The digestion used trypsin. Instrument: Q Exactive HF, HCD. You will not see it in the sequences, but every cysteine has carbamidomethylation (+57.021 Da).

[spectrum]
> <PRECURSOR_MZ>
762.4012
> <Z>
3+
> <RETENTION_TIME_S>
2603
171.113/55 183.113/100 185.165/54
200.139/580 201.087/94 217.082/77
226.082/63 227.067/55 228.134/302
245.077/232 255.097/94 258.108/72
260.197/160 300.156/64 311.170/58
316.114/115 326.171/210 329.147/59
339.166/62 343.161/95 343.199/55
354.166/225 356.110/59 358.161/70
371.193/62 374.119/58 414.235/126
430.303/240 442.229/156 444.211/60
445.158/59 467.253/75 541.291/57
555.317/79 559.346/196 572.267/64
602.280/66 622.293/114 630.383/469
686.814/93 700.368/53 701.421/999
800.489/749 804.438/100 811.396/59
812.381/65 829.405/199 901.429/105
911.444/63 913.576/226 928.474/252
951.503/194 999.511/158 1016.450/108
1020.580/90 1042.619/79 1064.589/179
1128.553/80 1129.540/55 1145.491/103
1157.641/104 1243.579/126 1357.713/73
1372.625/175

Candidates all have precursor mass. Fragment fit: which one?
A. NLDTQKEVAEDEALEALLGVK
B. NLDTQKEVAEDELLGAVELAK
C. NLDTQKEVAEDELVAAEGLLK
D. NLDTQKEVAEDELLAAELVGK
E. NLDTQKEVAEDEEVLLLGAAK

Answer: C

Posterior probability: 0.99
Annotated peaks:
VA internal	171.113
a2	200.139
AE internal	201.087
DT internal	217.082
ED-H2O internal	227.067
b2	228.134
ED internal	245.077
AEG internal	258.108
y2	260.197
EVA internal	300.156
AED internal	316.114
AAEG internal	329.147
b3	343.161
EDE-H2O internal	356.110
DEL internal	358.161
VAAE internal	371.193
EDE internal	374.119
y4	430.303
b4	444.211
AEDE internal	445.158
y5	559.346
b5	572.267
b11++	622.293
y6	630.383
b12++	686.814
b6	700.368
y7	701.421
y8	800.489
b7-H2O	811.396
b7-NH3	812.381
b7	829.405
b8-NH3	911.444
y9	913.576
b8	928.474
b9	999.511
y10	1042.619
b10	1128.553
y11	1157.641
b11	1243.579
y13	1357.713
b12	1372.625